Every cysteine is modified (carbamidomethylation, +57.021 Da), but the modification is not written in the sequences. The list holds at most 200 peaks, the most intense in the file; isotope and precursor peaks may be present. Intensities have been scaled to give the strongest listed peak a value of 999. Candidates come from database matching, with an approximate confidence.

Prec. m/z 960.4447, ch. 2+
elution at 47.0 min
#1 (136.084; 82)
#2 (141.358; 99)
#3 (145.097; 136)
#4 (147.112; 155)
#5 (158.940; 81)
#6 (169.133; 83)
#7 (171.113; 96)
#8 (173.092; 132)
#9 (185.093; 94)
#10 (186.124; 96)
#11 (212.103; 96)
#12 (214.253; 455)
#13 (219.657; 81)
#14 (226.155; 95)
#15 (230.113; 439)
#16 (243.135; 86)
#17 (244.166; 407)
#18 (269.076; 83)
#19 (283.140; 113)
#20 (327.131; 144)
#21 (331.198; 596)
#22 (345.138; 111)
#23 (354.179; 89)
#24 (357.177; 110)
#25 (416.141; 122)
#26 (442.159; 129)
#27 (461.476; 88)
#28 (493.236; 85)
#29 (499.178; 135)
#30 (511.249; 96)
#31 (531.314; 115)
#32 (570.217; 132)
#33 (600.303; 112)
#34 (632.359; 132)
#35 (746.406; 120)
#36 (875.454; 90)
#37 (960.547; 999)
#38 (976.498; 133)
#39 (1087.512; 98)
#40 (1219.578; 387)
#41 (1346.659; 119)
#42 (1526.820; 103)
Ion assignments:
147.11,y1 +K
244.17,y2 +P
331.20,y3 +S
531.31,y5 +SI
632.36,y6 +T
746.41,y7 +N
875.45,y8 +E
976.50,y9 +T
1219.58,y11 +DQ
173.09,b2 +TA
230.11,b3 +G
345.14,b4 +D
226.16,y2-H2O
1087.51,y10-NH3
212.10,b3-H2O
327.13,b4-H2O
442.16,b5-H2O
499.18,b6-H2O
570.22,b7-H2O
145.10,a2
185.09,int(SP)
357.18,int(LDQ)
Match: TAGDDGALDQTENTSISPK
Match confidence: 0.99
Lower-ranked matches: none in contention
Molecular formula: C77H126N22O35; Explained intensity: 56%; Cleavages seen: 12 of 18; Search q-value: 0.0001; Neutral mass: 1918.875 Da

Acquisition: Species of origin: Saccharomyces cerevisiae. Sample details: medium: YPD. Cleaved with trypsin. The spectra were recorded on Q Exactive HF.